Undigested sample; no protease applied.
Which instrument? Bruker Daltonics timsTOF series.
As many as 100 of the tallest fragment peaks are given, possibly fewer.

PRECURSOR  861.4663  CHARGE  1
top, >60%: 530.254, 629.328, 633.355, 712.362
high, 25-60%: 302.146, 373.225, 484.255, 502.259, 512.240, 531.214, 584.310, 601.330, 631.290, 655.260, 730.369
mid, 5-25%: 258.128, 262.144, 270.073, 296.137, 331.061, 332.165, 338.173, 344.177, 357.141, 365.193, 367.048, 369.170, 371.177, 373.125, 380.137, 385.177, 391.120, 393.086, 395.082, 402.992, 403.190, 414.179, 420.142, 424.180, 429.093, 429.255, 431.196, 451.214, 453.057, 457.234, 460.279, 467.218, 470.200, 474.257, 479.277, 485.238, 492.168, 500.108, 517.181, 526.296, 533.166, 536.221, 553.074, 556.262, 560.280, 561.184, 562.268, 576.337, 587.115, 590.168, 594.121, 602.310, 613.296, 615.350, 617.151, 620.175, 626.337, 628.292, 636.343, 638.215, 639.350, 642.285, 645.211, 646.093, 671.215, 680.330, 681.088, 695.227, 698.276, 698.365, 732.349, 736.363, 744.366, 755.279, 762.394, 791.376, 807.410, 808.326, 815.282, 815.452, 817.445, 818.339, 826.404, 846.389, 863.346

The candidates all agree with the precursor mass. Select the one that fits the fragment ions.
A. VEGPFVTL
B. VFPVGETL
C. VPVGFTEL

VEGPFVTL, labeled A.

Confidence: almost certain
Peaks accounted for:
m/z 530.25: b5
m/z 633.36: y6
m/z 629.33: b6
m/z 712.36: b7-18
m/z 502.26: a5
m/z 601.33: a6
m/z 512.24: b5-18
m/z 730.37: b7
m/z 302.15: internal GPF
m/z 615.35: y6-18
m/z 762.39: y7
m/z 576.34: y5
m/z 479.28: y4